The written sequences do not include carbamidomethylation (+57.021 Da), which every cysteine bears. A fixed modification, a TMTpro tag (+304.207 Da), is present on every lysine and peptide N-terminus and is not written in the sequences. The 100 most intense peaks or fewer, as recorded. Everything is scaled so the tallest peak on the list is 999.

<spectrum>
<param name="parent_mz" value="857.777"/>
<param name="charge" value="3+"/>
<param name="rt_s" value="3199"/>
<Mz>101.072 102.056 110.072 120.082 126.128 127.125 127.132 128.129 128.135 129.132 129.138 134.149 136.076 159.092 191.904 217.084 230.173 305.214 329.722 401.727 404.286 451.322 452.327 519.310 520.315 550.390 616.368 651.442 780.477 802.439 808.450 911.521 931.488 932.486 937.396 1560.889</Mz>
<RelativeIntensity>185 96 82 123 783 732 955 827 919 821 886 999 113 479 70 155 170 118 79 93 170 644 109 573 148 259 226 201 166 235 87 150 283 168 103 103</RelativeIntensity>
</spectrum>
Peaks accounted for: 451.322 -> y1 +K | 550.390 -> y2 +V | 651.442 -> y3 +T | 780.477 -> y4 +E | 911.521 -> y5 +M | 404.286 -> b1 +V | 519.310 -> b2 +D | 616.368 -> b3 +P | 802.439 -> b4 +W | 931.488 -> b5 +E | 217.084 -> int ES | 101.072 -> imm. Q | 102.056 -> imm. E | 159.092 -> imm. W | 305.214 -> tag ion | 126.128 -> reporter ion | 127.125 -> reporter ion | 127.132 -> reporter ion | 128.129 -> reporter ion | 128.135 -> reporter ion | 129.132 -> reporter ion | 129.138 -> reporter ion | 134.149 -> reporter ion | 452.327 -> y1 M+1 | 520.315 -> b2 M+1 | 932.486 -> b5 M+1
Proposed peptide: VDPWESEQAQWMETVK
Posterior probability: 0.99
Modifications: only the fixed ones | Elemental formula: C103[13C]14H177N23[15N]4O35S | Theoretical neutral mass: 2570.2972 Da | Share of listed intensity explained: 92% | Backbone bonds with an ion: 10 of 15 | Protein's organism: Mus musculus

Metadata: The specimen is from Mus musculus. Peptides were generated by digestion with trypsin. MS used: Orbitrap Fusion Lumos.